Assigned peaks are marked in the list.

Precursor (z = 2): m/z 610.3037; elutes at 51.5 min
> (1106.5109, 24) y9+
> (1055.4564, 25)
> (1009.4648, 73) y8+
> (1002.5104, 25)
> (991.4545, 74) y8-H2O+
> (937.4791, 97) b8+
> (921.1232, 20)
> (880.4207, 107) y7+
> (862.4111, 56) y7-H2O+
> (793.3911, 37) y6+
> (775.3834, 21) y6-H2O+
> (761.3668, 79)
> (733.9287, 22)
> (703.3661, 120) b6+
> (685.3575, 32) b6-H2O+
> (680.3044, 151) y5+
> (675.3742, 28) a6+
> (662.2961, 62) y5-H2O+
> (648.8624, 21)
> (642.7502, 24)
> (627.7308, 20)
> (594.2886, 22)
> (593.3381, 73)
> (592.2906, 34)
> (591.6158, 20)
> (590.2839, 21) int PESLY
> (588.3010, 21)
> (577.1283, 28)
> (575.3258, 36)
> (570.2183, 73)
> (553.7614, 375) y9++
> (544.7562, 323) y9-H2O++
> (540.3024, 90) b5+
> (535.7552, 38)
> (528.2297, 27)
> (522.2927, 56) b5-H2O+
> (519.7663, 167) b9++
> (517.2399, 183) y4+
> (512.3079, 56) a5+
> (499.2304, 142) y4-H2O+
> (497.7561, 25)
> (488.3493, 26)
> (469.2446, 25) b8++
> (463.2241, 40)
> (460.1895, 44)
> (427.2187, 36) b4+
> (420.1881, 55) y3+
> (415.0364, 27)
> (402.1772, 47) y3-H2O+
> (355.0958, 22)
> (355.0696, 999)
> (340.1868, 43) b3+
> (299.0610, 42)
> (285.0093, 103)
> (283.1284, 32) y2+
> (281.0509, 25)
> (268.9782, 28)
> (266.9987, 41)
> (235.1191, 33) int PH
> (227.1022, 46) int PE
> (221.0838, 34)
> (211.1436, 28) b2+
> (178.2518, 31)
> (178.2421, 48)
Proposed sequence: LPESLYPHTY (confidence 99%)
Mods: none | Calculated mass: 1218.5921 Da | Matched intensity: 55% | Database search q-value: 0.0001 | Protein match: DNA topoisomerase 2-binding protein 1 (TOPBP1, Q92547) | Species: Homo sapiens | Neutral mass: 1218.593 Da

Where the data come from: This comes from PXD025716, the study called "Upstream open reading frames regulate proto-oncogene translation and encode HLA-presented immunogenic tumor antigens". The sample was sourced from Homo sapiens. The peptides were measured without protease digestion. MS/MS fragmentation: CID.